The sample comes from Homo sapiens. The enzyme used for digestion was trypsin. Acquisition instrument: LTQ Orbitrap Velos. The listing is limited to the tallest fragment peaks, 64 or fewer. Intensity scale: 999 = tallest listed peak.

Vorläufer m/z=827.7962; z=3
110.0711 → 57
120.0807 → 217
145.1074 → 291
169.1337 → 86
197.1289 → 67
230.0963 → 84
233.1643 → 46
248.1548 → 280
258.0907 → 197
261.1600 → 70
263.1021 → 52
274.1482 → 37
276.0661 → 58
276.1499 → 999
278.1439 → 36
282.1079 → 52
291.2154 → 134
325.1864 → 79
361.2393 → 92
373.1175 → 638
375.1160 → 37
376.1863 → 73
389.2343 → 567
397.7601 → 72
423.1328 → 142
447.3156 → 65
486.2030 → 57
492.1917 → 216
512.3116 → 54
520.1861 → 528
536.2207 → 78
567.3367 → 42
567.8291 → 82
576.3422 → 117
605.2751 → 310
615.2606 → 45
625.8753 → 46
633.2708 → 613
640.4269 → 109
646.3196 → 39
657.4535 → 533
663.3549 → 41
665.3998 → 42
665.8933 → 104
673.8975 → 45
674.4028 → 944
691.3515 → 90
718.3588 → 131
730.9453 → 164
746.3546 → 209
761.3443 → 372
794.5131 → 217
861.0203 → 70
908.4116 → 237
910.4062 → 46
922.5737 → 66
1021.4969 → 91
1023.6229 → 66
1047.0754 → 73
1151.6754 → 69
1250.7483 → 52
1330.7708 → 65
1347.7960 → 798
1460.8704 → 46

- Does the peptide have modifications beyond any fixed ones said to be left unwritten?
  Yes - an iTRAQ 4-plex tag on the N-terminus, carbamidomethylation on C4 and an iTRAQ 4-plex tag on K18.

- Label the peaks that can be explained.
  291.22 y1 +K(itraq4), 447.32 y2 +R, 657.45 y4 +PI, 794.51 y5 +H, 397.76 y5^2, 922.57 y6 +Q, 1023.62 y7 +T, 512.31 y7^2, 1151.68 y8 +Q, 576.34 y8^2, 1250.75 y9 +V, 625.88 y9^2, 1347.80 y10 +P, 674.40 y10^2, 1460.87 y11 +I, 730.95 y11^2, 861.02 y13^2 +FL, 1047.08 y16^2 +PC(cam)D, 276.15 b1 +(itraq4)-M, 389.23 b2 +I, 646.32 b4 +PC(cam), 761.34 b5 +D, 908.41 b6 +F, 1021.50 b7 +L, 640.43 y4-NH3, 567.34 y8-H2O^2, 567.83 y8-NH3^2, 1330.77 y10-NH3, 665.40 y10-H2O^2, 665.89 y10-NH3^2, 248.15 a1, 361.24 a2, 169.13 internal PV-CO, 197.13 internal PV, 230.10 internal PC(cam)-CO, 233.16 internal FL-CO, 258.09 internal PC(cam), 261.16 internal FL, 263.10 internal DF, 276.07 internal C(cam)D, 325.19 internal PVQ, 373.12 internal PC(cam)D, 376.19 internal DFL, 423.13 internal C(cam)DF, 486.20 internal IPC(cam)D, 520.19 internal PC(cam)DF, 536.22 internal C(cam)DFL, 633.27 internal PC(cam)DFL, 691.35 internal PVQTQH, 746.35 internal PC(cam)DFLI, 110.07 immonium H, 120.08 immonium F, 145.11 cleaved tag

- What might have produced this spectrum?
  (itraq4)-MIPC(cam)DFLIPVQTQHPIRK(itraq4)
Confidence: 0.99